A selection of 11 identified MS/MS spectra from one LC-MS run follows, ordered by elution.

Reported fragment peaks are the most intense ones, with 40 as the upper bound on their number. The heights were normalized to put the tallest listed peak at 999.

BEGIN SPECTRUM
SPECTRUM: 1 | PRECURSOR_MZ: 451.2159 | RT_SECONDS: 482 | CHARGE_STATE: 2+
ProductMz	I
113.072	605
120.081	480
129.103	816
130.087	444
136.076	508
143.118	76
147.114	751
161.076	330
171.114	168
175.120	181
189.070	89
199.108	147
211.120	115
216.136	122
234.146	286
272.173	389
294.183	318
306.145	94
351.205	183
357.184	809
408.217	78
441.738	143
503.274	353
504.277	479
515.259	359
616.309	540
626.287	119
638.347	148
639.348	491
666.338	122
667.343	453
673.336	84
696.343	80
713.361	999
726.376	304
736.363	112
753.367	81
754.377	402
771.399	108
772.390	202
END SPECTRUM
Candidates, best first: {"GMPTNEPR": 0.99}
Peak annotations:
713.36  y(6)
357.18  y(6)²⁺
616.31  y(5)
272.17  y(2)
515.26  y(4)
161.08  a(2)
175.12  y(1)
189.07  b(2)

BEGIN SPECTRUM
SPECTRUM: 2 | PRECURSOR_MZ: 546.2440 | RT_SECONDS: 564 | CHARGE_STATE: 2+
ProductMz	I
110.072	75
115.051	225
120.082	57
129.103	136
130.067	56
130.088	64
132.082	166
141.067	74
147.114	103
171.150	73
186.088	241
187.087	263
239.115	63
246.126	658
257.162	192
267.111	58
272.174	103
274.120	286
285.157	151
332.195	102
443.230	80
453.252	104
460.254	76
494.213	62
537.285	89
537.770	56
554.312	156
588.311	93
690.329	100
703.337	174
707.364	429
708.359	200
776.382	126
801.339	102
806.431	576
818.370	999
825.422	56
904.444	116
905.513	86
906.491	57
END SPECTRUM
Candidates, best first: {"SWDDQQGQK": 0.99}
Peak annotations:
818.37  y(7)
246.13  a(2)
274.12  b(2)
186.09  int QG
257.16  y(2)-H2O
703.34  y(6)
129.10  y(1)-H2O
147.11  y(1)
332.20  y(3)
801.34  y(7)-NH3
588.31  y(5)
443.23  y(4)-NH3
460.25  y(4)
130.09  y(1)-NH3
494.21  y(8)-NH3²⁺

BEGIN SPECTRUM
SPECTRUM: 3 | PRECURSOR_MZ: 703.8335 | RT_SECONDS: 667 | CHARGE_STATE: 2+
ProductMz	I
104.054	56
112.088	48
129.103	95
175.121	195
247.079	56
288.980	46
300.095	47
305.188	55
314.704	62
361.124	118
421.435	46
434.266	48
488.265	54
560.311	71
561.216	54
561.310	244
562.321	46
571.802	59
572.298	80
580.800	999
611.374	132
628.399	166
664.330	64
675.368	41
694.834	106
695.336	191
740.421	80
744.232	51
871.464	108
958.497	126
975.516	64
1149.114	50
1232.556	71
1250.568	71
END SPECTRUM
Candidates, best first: {"MDNASMEPTVRR": 0.90}
Peak annotations:
580.80  y(10)²⁺
175.12  y(1)
695.34  p-NH3²⁺
628.40  y(5)
611.37  y(5)-NH3
958.50  y(8)-NH3
361.12  b(3)
871.46  y(7)-NH3
694.83  p-H2O²⁺
740.42  y(6)-NH3
572.30  y(10)-NH3²⁺
1232.56  b(11)
975.52  y(8)
571.80  y(10)-H2O²⁺
247.08  b(2)
104.05  imm. M
488.27  y(8)²⁺
112.09  imm. R-NH3

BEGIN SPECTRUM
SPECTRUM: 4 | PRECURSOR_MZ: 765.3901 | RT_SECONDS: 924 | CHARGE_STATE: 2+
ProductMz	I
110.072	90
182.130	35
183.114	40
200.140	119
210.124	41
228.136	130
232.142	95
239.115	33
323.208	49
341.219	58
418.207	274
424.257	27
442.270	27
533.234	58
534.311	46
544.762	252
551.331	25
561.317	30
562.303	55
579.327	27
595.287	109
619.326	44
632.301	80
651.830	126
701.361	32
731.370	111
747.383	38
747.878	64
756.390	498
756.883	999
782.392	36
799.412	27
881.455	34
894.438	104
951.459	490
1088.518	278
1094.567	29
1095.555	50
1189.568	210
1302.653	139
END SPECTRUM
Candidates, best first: {"QVLTHGYVVDGEGR": 0.90}
Peak annotations:
756.88  p-NH3²⁺
756.39  p-H2O²⁺
951.46  y(9)
1088.52  y(10)
418.21  y(4)
544.76  y(10)²⁺
1189.57  y(11)
1302.65  y(12)
228.14  b(2)
651.83  y(12)²⁺
200.14  a(2)
731.37  y(7)
595.29  y(11)²⁺
894.44  y(8)
232.14  y(2)
110.07  imm. H
632.30  y(6)
533.23  y(5)
341.22  b(3)
562.30  b(5)-NH3
1095.56  b(10)-NH3
323.21  b(3)-H2O
619.33  b(6)-NH3
210.12  b(2)-H2O
782.39  b(7)-NH3
881.46  b(8)-NH3
239.12  int TH
701.36  y(13)²⁺
561.32  b(5)-H2O
1094.57  b(10)-H2O
424.26  b(4)-H2O
579.33  b(5)
442.27  b(4)
799.41  b(7)
551.33  a(5)

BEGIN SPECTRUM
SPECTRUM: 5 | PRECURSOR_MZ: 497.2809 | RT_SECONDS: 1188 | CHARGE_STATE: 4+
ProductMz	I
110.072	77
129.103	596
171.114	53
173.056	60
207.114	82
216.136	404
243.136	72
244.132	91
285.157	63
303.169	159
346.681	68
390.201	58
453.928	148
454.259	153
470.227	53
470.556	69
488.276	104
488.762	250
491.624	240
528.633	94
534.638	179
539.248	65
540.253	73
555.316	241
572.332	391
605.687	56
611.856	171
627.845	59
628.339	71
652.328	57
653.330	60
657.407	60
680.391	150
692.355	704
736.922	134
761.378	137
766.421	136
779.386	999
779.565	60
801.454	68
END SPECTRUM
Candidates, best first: {"DGVLELHLPRQEKAQPR": 0.90}
Peak annotations:
572.33  y(14)³⁺
555.32  y(9)²⁺
491.62  y(12)³⁺
534.64  y(13)³⁺
611.86  y(10)²⁺
454.26  y(11)³⁺+i
680.39  y(11)²⁺
453.93  y(11)³⁺
244.13  a(3)
110.07  imm. H
801.45  y(13)²⁺
173.06  b(2)

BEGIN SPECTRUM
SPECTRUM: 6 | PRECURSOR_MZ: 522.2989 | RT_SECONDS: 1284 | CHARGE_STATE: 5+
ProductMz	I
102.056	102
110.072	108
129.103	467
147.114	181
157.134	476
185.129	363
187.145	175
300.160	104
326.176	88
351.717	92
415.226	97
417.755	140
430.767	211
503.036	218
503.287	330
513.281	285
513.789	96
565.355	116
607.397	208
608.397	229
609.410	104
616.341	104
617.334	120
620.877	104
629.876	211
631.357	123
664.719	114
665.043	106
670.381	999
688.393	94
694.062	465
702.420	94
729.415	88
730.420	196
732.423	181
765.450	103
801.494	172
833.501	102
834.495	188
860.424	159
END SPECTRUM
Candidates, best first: {"LAETIAPARPGNSAESLKAVQDKLK": 0.90}
Peak annotations:
670.38  y(19)³⁺
157.13  a(2)
129.10  y(1)-H2O
694.06  y(20)³⁺
185.13  b(2)
629.88  y(11)²⁺
147.11  y(1)
801.49  y(7)
565.36  y(10)²⁺
620.88  y(11)-H2O²⁺
102.06  imm. E
415.23  b(4)

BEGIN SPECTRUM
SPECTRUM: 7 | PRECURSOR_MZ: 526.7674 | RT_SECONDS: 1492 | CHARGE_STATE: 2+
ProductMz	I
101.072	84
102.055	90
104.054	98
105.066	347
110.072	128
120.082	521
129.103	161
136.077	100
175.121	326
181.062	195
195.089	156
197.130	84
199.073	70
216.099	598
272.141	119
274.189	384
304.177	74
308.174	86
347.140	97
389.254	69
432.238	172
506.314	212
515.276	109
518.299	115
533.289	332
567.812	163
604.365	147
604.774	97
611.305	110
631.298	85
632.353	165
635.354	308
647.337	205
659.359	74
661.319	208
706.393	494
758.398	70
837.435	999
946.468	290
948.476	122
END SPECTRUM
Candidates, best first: {"SQMAEAFLR": 0.99}
Peak annotations:
837.44  y(7)
216.10  b(2)
120.08  imm. F
706.39  y(6)
175.12  y(1)
635.35  y(5)
506.31  y(4)
948.48  y(8)-NH3
104.05  imm. M
347.14  b(3)
102.06  imm. E
101.07  imm. Q
199.07  b(2)-NH3

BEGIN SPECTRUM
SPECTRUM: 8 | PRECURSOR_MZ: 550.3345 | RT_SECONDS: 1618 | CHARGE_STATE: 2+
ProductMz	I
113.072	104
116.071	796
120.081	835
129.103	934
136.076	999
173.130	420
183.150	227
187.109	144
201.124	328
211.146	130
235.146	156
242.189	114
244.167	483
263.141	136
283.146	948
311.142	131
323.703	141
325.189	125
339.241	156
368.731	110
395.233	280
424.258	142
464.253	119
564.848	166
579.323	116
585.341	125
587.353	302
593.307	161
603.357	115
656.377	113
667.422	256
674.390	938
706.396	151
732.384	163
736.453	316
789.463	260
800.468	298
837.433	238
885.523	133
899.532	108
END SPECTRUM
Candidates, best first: {"SLVNVGNLVGK": 0.90}
Peak annotations:
129.10  y(1)-H2O
173.13  a(2)
201.12  b(2)
587.35  y(6)
800.47  y(8)
187.11  y(2)-NH3
899.53  y(9)

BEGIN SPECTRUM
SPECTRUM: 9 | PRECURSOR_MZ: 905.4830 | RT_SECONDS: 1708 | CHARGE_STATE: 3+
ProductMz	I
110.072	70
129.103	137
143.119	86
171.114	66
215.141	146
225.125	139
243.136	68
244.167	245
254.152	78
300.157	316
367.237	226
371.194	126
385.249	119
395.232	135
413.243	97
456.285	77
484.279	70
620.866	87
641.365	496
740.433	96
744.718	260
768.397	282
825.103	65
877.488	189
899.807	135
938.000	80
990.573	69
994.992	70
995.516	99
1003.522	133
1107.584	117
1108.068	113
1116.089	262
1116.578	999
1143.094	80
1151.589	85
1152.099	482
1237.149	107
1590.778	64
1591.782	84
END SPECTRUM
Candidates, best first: {"ELGIAPEMFEKNDIHIHVPAGATPK": 0.90}
Peak annotations:
641.37  y(7)
300.16  b(3)
244.17  y(2)
877.49  y(9)
215.14  a(2)
225.13  b(2)-H2O
129.10  y(1)-H2O
395.23  b(4)-H2O
899.81  p-NH3³⁺
385.25  a(4)
413.24  b(4)
740.43  y(8)
620.87  y(12)²⁺
143.12  int LG-CO
1151.59  y(21)²⁺
1143.09  y(21)-NH3²⁺
456.29  a(5)
110.07  imm. H
484.28  b(5)
990.57  y(10)
243.14  b(2)
171.11  int LG

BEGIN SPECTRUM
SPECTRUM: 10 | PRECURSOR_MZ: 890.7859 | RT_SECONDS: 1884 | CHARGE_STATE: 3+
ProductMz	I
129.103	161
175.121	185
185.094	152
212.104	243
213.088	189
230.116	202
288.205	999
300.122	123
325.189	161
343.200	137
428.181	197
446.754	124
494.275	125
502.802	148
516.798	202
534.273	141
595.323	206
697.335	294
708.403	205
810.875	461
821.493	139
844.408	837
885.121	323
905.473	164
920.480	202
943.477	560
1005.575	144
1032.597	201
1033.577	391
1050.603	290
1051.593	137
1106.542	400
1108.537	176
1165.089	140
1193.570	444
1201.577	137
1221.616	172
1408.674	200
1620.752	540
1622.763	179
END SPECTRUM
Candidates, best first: {"QTILTKDHIPDSQSYVFYMDIR": 0.99}
Peak annotations:
288.21  y(2)
844.41  y(6)
943.48  y(7)
1620.75  y(13)
810.88  y(13)²⁺
1193.57  y(9)
1106.54  y(8)
1033.58  b(9)-NH3
697.34  y(5)
1050.60  b(9)
212.10  b(2)-H2O
230.12  b(2)
920.48  b(8)-NH3
516.80  b(9)-H2O²⁺
1032.60  b(9)-H2O
1408.67  y(11)
428.18  int PDSQ
213.09  b(2)-NH3
175.12  y(1)
325.19  b(3)-H2O
534.27  y(4)
343.20  b(3)
494.28  int KDHI
300.12  int PDS

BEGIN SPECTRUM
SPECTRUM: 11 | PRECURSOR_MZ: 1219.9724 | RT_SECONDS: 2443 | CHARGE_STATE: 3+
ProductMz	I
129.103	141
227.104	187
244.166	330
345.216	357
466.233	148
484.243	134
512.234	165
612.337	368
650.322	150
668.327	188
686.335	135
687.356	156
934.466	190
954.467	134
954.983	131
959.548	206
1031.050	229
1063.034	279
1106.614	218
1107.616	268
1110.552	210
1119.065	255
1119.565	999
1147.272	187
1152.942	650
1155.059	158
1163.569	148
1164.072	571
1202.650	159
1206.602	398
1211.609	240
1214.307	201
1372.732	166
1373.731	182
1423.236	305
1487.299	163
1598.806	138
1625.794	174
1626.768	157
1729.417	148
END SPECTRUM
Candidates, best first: {"TTPEGSIKPFEGKPEPGDLESELLFTETALVTPK": 0.90}
Peak annotations:
612.34  int PEGSIK
345.22  y(3)
244.17  y(2)
1107.62  y(10)+i
1211.61  b(23)-NH3²⁺
1106.61  y(10)
959.55  y(9)
1214.31  p-NH3³⁺
934.47  b(18)²⁺
668.33  b(7)-H2O
1373.73  b(13)+i
1372.73  b(13)
1155.06  b(22)-NH3²⁺
1163.57  b(22)²⁺
129.10  y(1)-H2O
1598.81  b(15)
686.34  b(7)
484.24  int PEGSI

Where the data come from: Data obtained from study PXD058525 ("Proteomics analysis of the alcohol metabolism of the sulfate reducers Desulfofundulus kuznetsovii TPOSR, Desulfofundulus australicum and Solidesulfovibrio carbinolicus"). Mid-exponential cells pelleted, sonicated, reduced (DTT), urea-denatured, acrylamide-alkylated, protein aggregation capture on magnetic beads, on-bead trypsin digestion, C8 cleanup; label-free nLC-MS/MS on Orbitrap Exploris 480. Recorded for this sample: material: cells; genotype: wild type; treatment: electron donor: ethanol; dose: 20 mM; medium: sulfate basal medium with cobalt and vitamin B12; time: mid-exponential phase. Proteolysis: trypsin. The instrument in this experiment was Orbitrap Exploris 480; ions were fragmented by HCD.